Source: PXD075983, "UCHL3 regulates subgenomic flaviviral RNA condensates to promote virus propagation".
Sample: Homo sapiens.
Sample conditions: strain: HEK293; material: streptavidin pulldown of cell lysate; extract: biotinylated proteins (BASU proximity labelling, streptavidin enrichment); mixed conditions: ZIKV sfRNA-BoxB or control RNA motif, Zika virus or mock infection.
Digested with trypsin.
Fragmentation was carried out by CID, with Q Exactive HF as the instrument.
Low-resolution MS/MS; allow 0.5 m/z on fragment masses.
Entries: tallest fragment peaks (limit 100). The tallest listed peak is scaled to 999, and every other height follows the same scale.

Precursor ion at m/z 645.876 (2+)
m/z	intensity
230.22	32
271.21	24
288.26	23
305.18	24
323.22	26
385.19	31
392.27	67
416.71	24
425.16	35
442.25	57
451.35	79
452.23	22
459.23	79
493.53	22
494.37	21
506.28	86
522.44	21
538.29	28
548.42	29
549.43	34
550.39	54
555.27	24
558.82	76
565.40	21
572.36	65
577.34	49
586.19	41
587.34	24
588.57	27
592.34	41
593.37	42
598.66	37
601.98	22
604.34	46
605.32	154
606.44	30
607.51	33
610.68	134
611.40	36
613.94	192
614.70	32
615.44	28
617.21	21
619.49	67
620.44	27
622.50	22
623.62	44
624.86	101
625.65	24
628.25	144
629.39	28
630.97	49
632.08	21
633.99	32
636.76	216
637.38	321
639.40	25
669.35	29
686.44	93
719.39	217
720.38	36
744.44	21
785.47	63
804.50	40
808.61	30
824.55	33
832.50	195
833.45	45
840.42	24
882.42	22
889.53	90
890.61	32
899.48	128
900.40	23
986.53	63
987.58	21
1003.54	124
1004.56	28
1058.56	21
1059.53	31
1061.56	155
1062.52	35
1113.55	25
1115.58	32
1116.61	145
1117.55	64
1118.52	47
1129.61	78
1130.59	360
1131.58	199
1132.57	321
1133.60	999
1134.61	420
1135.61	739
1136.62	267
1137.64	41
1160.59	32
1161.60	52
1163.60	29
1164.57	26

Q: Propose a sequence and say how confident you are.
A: [+304.2071]-SNVNIGNLR
Confidence: 99%

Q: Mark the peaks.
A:
y(2)-NH3	271.21
y(2)	288.26
y(3)-NH3	385.19
b(1)	392.27
y(4)-NH3	442.25
y(4)	459.23
b(2)	506.28
y(5)-NH3	555.27
y(5)	572.36
a(3)	577.34
b(3)	605.32
b(3) isotope	606.44
p-H2O^2	636.76
y(6)-NH3	669.35
y(6)	686.44
b(4)	719.39
b(4) isotope	720.38
y(7)	785.47
b(5)	832.50
b(5) isotope	833.45
y(8)-NH3	882.42
b(6)	889.53
b(6) isotope	890.61
y(8)	899.48
y(8) isotope	900.40
b(7)-NH3	986.53
b(7)-NH3 isotope	987.58
b(7)	1003.54
b(7) isotope	1004.56
b(8)	1116.61
b(8) isotope	1117.55